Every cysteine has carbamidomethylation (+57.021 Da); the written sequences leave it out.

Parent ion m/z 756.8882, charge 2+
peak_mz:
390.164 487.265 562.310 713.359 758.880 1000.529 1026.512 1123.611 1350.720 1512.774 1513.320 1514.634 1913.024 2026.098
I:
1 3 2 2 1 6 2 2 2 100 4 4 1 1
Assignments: 487.265 y4+ | 713.359 y6+ +PE | 1123.611 y9+ +PK(hib)V | 562.310 y9++ | 390.164 b3+ +YPE | 1026.512 b8+ | 1512.774 precursor+
Proposed peptides:
#1 YPEPK(hib)VPEPGWK (0.40)
#2 something unlisted (0.60)
Precursor neutral mass: 1511.762 Da

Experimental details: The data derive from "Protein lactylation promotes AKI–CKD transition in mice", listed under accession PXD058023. Taxonomy: Mus musculus. Sample conditions: material: kidney. The peptides result from digestion with trypsin. Analysis was carried out on timsTOF Pro. Where isotope peaks gave a fragment's charge, it was converted to its singly charged m/z.